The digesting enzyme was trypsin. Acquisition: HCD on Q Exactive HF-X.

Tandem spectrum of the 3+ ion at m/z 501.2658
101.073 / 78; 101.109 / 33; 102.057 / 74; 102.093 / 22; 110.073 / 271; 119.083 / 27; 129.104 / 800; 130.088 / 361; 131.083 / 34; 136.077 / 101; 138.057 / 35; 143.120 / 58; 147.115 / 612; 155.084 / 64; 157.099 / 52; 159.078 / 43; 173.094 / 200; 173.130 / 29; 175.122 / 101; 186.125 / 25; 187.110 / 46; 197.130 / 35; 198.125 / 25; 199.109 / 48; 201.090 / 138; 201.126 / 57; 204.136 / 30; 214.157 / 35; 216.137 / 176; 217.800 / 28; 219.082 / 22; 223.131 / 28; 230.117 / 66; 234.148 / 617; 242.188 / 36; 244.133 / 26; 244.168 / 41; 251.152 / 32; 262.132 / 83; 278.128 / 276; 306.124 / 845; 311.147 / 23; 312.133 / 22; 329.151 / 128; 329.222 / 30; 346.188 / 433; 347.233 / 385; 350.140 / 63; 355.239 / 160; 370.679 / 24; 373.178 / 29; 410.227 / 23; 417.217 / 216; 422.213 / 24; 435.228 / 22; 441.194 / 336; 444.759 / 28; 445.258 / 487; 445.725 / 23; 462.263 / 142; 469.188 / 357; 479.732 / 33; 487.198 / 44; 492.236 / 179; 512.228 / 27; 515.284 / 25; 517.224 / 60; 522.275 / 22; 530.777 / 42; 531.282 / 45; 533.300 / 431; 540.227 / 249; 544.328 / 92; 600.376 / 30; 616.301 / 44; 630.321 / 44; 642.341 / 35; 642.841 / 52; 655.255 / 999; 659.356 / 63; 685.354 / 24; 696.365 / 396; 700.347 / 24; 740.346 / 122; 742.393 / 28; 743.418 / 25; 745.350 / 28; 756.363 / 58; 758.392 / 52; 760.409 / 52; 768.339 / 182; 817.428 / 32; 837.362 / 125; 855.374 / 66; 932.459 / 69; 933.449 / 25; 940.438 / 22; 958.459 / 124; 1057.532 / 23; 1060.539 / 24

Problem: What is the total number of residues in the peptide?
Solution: Length: 14 residues.

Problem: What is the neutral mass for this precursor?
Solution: A neutral mass of 1500.776 Da follows from (m/z − 1.00728) × 3.

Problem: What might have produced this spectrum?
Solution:
* AEQIKN[Deamidated]GTDVVGNR, probability 99%

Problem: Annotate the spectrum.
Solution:
175.122	y(1)
346.188	y(3)
445.258	y(4)
223.131	y(4) 2+
544.328	y(5)
659.356	y(6)
760.409	y(7)
817.428	y(8)
932.459	y(9)
1060.539	y(10)
530.777	y(10) 2+
201.090	b(2)
329.151	b(3)
685.354	b(6)
422.213	b(8) 2+
958.459	b(9)
479.732	b(9) 2+
1057.532	b(10)
742.393	y(7)-H2O
522.275	y(10)-NH3 2+
642.341	y(12)-H2O 2+
642.841	y(12)-NH3 2+
940.438	b(9)-H2O
173.094	a(2)
101.073	imm(Q)
101.109	imm(K)
102.057	imm(E)
531.282	y(10) 2+ iso1